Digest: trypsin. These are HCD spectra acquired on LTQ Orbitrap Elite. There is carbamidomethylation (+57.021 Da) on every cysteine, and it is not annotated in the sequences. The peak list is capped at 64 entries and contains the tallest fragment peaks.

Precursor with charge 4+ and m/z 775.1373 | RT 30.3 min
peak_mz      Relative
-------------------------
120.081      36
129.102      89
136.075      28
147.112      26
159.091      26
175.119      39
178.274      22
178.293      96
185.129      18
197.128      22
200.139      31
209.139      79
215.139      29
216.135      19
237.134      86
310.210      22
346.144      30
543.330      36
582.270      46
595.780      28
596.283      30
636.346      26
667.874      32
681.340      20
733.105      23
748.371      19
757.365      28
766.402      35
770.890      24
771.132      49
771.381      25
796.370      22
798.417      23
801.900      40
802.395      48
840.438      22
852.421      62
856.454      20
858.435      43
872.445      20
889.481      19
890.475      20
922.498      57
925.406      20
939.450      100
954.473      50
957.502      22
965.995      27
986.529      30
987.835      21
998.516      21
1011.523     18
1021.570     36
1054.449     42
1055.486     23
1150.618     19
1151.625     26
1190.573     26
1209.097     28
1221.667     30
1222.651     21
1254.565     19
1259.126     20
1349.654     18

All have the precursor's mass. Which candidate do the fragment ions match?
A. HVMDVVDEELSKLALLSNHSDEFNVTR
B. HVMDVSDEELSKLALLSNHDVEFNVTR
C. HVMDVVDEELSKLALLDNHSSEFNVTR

(C)
Per candidate, the matched b and y ions number 18 for A, 6 for B and 22 for C.

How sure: 0.99
Fragment assignments: 120.081 immonium F, 175.119 y1, 185.129 int LA, 209.139 a2, 216.135 int SK, 237.134 b2, 346.144 int VMD, 582.270 b5, 595.780 y10++, 596.283 y10++ iso1, 636.346 y5, 681.340 b6, 748.371 b13++, 757.365 y13-H2O++, 770.890 precursor-NH3++++, 796.370 b7, 801.900 y14++, 802.395 y14++ iso1, 840.438 b15++, 852.421 y7, 858.435 y15++, 872.445 y23+++, 922.498 y16++, 925.406 b8, 939.450 y8, 954.473 y25+++, 957.502 y17-NH3++, 965.995 y17++, 1011.523 b18++, 1054.449 b9, 1209.097 y21++, 1254.565 b11